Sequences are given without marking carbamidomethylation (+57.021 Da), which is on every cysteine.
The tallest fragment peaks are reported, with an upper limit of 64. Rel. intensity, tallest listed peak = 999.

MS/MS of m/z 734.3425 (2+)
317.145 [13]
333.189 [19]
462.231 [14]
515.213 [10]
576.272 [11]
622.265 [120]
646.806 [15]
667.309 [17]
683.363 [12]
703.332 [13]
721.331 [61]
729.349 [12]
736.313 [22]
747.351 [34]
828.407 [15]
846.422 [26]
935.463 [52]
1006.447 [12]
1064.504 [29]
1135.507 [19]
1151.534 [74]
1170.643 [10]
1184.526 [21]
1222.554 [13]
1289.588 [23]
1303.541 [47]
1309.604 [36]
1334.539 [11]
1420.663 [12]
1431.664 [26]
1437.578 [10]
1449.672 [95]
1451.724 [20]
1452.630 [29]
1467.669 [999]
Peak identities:
333.189	y2
462.231	y3
622.265	y4
721.331	y5
935.463	y6
1064.504	y7
1151.534	y8
576.272	y8^2
1309.604	y10
317.145	b4
747.351	b7
846.422	b8
1006.447	b9
515.213	b6-H2O
828.407	b8-H2O
1303.541	b11-H2O
1467.669	p
Possible sequences:
#1 GTSASEK[hydroxyisobutyryl]VCEWK - 90%
Modified residues: hydroxyisobutyrylation on K7
Error: -0.5 ppm
Share of listed intensity explained: 80%
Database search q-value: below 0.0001
Protein's organism: Mus musculus
Precursor neutral mass: 1466.670 Da

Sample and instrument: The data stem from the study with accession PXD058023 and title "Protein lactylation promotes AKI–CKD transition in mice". The sample was sourced from Mus musculus. The sample: material: kidney. Cleaved with trypsin. The instrument was timsTOF Pro. Fragments with a clear isotope pattern were recalculated as singly charged ions.